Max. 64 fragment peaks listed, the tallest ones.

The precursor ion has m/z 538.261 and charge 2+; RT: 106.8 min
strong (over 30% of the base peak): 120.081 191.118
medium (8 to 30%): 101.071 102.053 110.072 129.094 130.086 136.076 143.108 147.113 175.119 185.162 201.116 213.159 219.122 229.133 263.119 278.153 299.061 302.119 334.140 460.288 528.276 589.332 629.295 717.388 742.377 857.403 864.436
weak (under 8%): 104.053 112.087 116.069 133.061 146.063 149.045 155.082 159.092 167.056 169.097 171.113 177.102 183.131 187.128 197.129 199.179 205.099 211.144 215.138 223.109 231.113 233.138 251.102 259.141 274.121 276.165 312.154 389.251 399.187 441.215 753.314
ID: AFDLTSYMK [near certain]
Mods: none | Elemental formula: C49H74N10O15S | Calculated mass: 1074.5056 Da | Explained intensity: 43% | Bonds covered: 6 of 8 | Protein match: Aminopeptidase (ERAP1, A0A1L1RVF4) | Residues: 648-656 | Protein's organism: Gallus gallus | Neutral mass: 1074.507 Da
Annotation: 104.053 -> imm M; 120.081 -> imm F; 130.086 -> y1-NH3+; 136.076 -> imm Y; 147.113 -> y1+; 191.118 -> a2+; 197.129 -> int LT-H2O; 215.138 -> int LT; 223.109 -> int SY-CO; 251.102 -> int SY; 278.153 -> y2+; 334.140 -> b3+; 441.215 -> y3+; 629.295 -> y5+; 742.377 -> y6+; 857.403 -> y7+

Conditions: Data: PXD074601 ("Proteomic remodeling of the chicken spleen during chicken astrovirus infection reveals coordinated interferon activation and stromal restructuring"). organism=Gallus gallus. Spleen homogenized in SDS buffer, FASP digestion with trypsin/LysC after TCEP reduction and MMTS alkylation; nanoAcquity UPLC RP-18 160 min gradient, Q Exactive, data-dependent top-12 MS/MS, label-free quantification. Sample details: strain: specific-pathogen-free White Leghorn; material: spleen; time: 4 days post-infection. Cleaved with trypsin. Acquired on Q Exactive.